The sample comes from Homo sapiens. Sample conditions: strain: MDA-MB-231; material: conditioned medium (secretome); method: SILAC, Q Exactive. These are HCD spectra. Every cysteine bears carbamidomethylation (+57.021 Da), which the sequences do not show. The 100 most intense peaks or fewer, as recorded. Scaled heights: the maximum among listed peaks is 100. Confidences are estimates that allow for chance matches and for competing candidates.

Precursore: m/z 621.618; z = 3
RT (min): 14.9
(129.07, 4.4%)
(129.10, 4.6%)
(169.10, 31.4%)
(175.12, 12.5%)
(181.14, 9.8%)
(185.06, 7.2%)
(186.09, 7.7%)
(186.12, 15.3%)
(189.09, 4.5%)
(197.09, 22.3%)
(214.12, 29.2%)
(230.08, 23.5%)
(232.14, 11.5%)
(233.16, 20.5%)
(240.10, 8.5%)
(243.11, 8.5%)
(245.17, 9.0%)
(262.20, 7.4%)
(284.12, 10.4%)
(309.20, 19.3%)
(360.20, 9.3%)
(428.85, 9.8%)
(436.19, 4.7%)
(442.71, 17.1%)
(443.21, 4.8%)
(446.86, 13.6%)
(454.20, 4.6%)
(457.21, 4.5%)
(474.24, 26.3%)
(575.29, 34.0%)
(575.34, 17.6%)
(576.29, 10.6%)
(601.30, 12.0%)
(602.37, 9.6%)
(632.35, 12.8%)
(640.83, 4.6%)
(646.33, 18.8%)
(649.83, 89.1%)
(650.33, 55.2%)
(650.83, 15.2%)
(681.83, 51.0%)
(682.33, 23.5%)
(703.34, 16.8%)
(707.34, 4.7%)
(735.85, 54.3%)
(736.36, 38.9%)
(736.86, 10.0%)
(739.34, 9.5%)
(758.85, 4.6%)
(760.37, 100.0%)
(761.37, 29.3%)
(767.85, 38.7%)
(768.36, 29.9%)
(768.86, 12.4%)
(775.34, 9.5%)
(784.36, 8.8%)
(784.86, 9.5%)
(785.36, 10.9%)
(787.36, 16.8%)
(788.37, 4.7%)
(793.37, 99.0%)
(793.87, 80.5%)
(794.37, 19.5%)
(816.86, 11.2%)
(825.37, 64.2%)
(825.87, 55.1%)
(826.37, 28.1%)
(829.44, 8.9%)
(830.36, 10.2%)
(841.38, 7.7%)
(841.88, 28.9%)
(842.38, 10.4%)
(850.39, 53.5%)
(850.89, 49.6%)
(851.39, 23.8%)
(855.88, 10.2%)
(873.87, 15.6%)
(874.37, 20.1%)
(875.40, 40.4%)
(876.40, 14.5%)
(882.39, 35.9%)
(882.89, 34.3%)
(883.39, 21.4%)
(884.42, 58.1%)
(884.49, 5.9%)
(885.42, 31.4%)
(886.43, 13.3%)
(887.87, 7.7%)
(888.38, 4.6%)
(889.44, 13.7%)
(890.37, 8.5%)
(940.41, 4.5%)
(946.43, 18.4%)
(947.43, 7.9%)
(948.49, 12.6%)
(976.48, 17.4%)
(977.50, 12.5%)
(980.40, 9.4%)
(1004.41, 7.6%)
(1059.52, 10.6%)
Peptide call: VNDGDM(ox)RLADGGATNQGR
Match probability: 99%
Lower-ranked matches: none in contention
Molecular formula: C71H119N27O30S
Backbone bonds with an ion: 16 of 17
Protein: Galectin-3-binding protein (LGALS3BP, Q08380)
Neutral mass: 1861.832 Da
Peak assignments: 175.12 is y1 +R | 232.14 is y2 +G | 360.20 is y3 +Q | 474.24 is y4 +N | 575.29 is y5 +T | 646.33 is y6 +A | 703.34 is y7 +G | 760.37 is y8 +G | 875.40 is y9 +D | 946.43 is y10 +A | 1059.52 is y11 +L | 681.83 is y13++ +M(ox)R | 739.34 is y14++ +D | 767.85 is y15++ +G | 825.37 is y16++ +D | 882.39 is y17++ +N | 214.12 is b2 +VN | 457.21 is y4-NH3 | 649.83 is y13-CH4SO++ | 707.34 is y14-CH4SO++ | 735.85 is y15-CH4SO++ | 758.85 is y15-H2O++ | 793.37 is y16-CH4SO++ | 816.86 is y16-NH3++ | 850.39 is y17-CH4SO++ | 873.87 is y17-NH3++ | 197.09 is b2-NH3 | 186.12 is a2 | 186.09 is internal-GGA | 230.08 is internal-DGG | 576.29 is y5 isotope | 650.33 is y13-CH4SO++ isotope | 650.83 is y13-CH4SO++ 2nd isotope | 682.33 is y13++ isotope | 736.36 is y15-CH4SO++ isotope | 736.86 is y15-CH4SO++ 2nd isotope | 761.37 is y8 isotope | 768.36 is y15++ isotope | 768.86 is y15++ 2nd isotope | 793.87 is y16-CH4SO++ isotope | 794.37 is y16-CH4SO++ 2nd isotope | 825.87 is y16++ isotope | 826.37 is y16++ 2nd isotope | 850.89 is y17-CH4SO++ isotope | 851.39 is y17-CH4SO++ 2nd isotope | 874.37 is y17-NH3++ isotope | 876.40 is y9 isotope | 882.89 is y17++ isotope | 883.39 is y17++ 2nd isotope | 947.43 is y10 isotope